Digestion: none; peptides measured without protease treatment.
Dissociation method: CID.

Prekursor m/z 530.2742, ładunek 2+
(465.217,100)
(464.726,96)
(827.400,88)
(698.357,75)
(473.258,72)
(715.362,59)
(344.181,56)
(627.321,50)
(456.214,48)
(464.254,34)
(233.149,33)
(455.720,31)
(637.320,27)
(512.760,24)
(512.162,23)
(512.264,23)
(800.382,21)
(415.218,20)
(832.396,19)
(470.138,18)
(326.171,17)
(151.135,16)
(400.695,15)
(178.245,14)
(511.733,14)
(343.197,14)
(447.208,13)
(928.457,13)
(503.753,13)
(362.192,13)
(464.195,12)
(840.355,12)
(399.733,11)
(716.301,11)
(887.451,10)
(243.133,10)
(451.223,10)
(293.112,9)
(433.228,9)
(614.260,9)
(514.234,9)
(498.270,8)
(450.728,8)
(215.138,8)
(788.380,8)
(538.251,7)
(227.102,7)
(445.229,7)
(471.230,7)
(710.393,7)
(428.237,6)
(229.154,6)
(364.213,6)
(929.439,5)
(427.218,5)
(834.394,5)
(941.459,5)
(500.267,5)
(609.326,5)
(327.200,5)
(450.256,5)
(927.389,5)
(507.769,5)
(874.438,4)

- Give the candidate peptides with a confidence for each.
  - NRNELAETL	very high, 99%

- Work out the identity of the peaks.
  b8 2+ at 464.73 | b7 at 827.40 | b6 at 698.36 | y8 2+ at 473.26 | y3-H2O at 344.18 | b5 at 627.32 | b8-NH3 2+ at 456.21 | y2 at 233.15 | b8-H2O 2+ at 455.72 | y4-H2O at 415.22 | y3 at 362.19 | internal EL at 243.13 | y4 at 433.23 | b4 at 514.23 | y2-H2O at 215.14

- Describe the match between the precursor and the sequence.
  m/z calculated: 530.2751. Resulting error: -1.7 ppm.

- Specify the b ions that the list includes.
  b4, b5, b6, b7 and b8.

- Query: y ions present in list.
  y2, y3, y4 and y8.